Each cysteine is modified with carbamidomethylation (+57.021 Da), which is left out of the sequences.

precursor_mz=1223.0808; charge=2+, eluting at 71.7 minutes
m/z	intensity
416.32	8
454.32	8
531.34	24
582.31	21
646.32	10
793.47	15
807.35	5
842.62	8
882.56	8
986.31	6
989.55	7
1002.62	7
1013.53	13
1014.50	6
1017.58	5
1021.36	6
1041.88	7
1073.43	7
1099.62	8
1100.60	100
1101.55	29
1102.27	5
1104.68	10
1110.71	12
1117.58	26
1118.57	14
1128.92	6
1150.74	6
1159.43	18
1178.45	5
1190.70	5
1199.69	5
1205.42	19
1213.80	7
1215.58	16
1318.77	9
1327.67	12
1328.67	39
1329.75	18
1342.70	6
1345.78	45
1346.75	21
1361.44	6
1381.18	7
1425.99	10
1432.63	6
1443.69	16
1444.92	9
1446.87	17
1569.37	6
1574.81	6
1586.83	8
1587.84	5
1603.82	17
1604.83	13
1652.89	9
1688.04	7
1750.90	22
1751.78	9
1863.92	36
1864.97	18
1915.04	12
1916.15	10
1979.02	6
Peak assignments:
y3	416.32
y4	531.34
y5	646.32
y6	793.47
y8	1013.53
y9	1100.60
y10	1215.58
y11	1328.67
y12	1443.69
y13	1603.82
y14	1750.90
y15	1863.92
y16	1979.02
y19++	1110.71
y20++	1159.43
b6	582.31
b8	842.62
b9	1002.62
b10	1117.58
b12	1345.78
b13	1432.63
b15	1652.89
b17	1915.04
b10-H2O	1099.62
b11-NH3	1213.80
b12-H2O	1327.67
y8 isotope	1014.50
y9 isotope	1101.55
b10 isotope	1118.57
y11 isotope	1329.75
b12 isotope	1346.75
y13 isotope	1604.83
y14 isotope	1751.78
y15 isotope	1864.97
b17 isotope	1916.15
Peptide: KPLGADLFCDLDSGYFDDLQR
ID confidence: near certain, 99%
PTMs: only the fixed ones
Formula: C108H161N27O36S
Precursor mass error: +6.2 ppm
Bond coverage: 15 of 20
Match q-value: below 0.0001

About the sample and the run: The specimen is from Cutibacterium granulosum DSM 20700. Digestion enzyme: trypsin. Measured on Orbitrap Fusion Lumos (CID). Low-resolution MS/MS; allow 0.5 m/z on fragment masses.